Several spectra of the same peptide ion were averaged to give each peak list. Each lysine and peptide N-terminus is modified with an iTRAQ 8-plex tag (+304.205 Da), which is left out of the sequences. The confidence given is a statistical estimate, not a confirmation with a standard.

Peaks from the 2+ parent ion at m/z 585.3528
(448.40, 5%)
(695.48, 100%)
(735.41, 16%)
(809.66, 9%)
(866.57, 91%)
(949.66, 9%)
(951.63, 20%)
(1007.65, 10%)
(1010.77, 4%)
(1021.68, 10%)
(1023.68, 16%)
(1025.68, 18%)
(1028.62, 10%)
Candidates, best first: {"GLPYLFR": "90%"}
Molecular formula: C50[13C]7H88N13[15N]O12; Calculated monoisotopic mass: 1168.6911 Da
Assignments:
| m/z | ion |
|---|---|
| 695.48 | y5 |
| 735.41 | b4 |

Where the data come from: In terms of species, the sample is from Arabidopsis thaliana. The peptide ions were fragmented by CID. Expect fragment mass errors of up to 0.5 m/z.